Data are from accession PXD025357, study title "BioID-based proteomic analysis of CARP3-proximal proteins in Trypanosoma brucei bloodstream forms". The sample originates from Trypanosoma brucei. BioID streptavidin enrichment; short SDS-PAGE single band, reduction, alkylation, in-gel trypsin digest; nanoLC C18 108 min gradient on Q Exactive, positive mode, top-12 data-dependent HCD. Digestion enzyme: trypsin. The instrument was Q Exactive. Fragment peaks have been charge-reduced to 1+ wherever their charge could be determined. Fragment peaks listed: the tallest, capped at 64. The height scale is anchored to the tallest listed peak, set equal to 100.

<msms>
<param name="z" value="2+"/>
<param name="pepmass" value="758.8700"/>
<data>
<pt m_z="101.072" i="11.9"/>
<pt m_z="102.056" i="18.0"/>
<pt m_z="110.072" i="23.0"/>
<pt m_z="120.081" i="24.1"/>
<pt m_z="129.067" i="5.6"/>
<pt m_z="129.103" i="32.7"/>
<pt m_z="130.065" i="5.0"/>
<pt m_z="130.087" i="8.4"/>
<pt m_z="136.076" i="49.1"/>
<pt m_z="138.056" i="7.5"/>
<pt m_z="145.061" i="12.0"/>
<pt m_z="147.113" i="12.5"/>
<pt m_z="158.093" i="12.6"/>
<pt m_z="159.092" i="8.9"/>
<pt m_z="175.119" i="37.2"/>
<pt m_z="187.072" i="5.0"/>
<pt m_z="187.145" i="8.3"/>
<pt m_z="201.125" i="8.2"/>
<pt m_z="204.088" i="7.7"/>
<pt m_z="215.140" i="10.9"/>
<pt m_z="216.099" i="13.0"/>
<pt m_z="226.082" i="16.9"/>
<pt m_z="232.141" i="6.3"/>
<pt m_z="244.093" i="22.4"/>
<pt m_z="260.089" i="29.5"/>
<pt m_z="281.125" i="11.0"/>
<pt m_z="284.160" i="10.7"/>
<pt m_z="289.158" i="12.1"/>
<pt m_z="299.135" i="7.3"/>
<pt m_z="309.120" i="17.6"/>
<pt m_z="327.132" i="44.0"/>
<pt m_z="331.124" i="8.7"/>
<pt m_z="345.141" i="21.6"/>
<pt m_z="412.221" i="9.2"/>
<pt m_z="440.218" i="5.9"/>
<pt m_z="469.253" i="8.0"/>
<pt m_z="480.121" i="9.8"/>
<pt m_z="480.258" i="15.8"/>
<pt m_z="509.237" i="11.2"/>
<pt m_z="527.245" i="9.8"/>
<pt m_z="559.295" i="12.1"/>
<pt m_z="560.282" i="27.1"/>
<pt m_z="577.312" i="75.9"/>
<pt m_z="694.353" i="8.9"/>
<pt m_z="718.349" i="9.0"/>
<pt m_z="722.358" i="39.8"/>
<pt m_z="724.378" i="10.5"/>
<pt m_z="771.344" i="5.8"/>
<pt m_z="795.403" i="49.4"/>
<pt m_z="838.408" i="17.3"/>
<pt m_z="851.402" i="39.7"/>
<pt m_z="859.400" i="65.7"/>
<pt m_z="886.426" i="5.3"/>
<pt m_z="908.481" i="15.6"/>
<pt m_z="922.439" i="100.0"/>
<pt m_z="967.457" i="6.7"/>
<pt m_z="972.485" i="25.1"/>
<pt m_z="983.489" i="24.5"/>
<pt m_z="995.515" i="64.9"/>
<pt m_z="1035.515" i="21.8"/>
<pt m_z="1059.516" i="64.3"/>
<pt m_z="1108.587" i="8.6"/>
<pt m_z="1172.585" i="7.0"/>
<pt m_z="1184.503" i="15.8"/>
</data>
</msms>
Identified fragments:
175.119: y1 +R
859.400: y7
972.485: y8 +I
1059.516: y9 +S
694.353: y12^2+ +NTL
244.093: b2 +EN
345.141: b3 +T
158.093: y1-NH3
795.403: y7-CH4SO
908.481: y8-CH4SO
995.515: y9-CH4SO
226.082: b2-H2O
327.132: b3-H2O
440.218: b4-H2O
527.245: b5-H2O
102.056: a1
216.099: a2
136.076: imm. Y
Best candidate: ENTLSITTTM[+15.9949]AYR (prob. 99%)
Mods: oxidation on M10
Molecular formula: C63H105N17O24S
Intensity explained: 41%
Taxon: Trypanosoma brucei
Observed mass: 1515.725 Da
Order not shown by the fragments: T7-Y12